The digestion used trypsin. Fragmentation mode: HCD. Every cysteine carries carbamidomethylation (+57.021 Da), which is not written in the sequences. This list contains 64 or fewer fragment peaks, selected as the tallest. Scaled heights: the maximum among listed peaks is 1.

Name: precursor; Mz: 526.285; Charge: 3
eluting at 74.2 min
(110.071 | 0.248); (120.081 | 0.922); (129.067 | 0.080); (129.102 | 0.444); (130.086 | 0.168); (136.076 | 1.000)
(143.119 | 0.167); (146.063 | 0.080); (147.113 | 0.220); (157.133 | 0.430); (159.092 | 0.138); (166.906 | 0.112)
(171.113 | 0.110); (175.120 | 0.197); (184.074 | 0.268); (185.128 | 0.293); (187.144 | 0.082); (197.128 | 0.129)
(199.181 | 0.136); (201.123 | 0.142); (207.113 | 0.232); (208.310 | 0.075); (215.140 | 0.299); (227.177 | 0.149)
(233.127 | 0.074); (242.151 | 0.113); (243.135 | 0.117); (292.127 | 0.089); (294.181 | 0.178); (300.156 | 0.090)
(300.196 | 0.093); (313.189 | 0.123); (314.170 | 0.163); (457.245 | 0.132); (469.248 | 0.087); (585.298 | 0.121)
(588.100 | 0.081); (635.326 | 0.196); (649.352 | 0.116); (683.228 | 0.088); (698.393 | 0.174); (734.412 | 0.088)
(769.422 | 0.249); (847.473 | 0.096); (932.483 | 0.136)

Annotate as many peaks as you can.
120.08 -> Imm-F, 129.10 -> y1-H2O, 130.09 -> y1-NH3, 136.08 -> Imm-Y, 147.11 -> y1, 157.13 -> a2, 185.13 -> b2, 215.14 -> int. LE-CO, 242.15 -> int. LQ, 243.14 -> int. LE, 292.13 -> int. QY, 294.18 -> y2, 313.19 -> int. ALQ, 314.17 -> b3, 457.25 -> y3, 585.30 -> y4, 698.39 -> y5, 769.42 -> y6, 932.48 -> y7

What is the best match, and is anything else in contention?
ALEIFAYALQYFK
Certainty: 0.99
Competing matches: none

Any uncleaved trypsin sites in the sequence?
Missed sites: 0.